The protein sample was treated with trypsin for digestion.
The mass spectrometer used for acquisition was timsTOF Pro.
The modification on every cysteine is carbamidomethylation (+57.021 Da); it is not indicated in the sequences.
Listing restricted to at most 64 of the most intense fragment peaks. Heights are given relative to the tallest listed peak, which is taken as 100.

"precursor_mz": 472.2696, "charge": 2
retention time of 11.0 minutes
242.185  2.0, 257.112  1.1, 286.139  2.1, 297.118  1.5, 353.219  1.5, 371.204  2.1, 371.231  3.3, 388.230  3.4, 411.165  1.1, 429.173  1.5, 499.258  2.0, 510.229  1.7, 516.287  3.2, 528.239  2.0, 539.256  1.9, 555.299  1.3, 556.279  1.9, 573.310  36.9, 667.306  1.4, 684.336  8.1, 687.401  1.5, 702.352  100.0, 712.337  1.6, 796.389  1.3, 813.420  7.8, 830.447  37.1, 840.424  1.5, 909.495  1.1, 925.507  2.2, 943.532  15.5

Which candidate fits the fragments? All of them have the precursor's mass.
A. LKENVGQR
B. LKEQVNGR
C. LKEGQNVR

Candidate C. Matched b and y ion counts: 5 for A, 5 for B and 7 for C.

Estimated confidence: 99%
What each peak is: 242.19 -> b2, 353.22 -> b3-H2O, 371.20 -> y3-NH3, 371.23 -> b3, 388.23 -> y3, 429.17 -> int EGQN, 499.26 -> y4-NH3, 516.29 -> y4, 556.28 -> y5-NH3, 573.31 -> y5, 684.34 -> y6-H2O, 702.35 -> y6, 813.42 -> y7-NH3, 830.45 -> y7, 943.53 -> parent